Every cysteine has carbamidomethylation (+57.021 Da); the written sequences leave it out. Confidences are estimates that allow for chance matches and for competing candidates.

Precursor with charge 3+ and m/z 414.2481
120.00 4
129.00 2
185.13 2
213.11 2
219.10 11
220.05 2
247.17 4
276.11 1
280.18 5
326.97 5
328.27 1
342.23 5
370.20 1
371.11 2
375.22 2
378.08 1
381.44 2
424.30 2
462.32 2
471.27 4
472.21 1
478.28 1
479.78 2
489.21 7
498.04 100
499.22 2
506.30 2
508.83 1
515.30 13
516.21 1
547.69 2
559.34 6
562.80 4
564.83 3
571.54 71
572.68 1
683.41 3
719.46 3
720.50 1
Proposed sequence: VFFKIKKTTE
Certainty: 99%
Not ruled out: none
Modifications: none | Chemical formula: C60H97N13O15 | Mass error: -0.2 ppm | Matched intensity: 69% | Cleavages seen: 4 of 9 | Order taken from the database: I5-E10
Peak assignments:
m/z 120.00: F immonium
m/z 219.10: a2
m/z 247.17: b2
m/z 424.30: y7(2+)
m/z 498.04: y8(2+)
m/z 571.54: y9(2+)
m/z 719.46: y6
m/z 720.50: y6 iso1

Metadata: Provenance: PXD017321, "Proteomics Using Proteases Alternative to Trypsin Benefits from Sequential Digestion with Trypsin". Sample origin: Schizosaccharomyces pombe OY26. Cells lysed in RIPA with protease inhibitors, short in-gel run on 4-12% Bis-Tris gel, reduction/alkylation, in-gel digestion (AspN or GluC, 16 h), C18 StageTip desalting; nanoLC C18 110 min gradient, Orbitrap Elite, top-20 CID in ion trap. Experimental condition: strain: oy26; material: whole cell lysate; extract: in-gel digest with GluC. The protease here was Glu-C. Setup: LTQ Orbitrap Elite, CID. Fragments were measured at unit resolution, so match them within 0.5 m/z.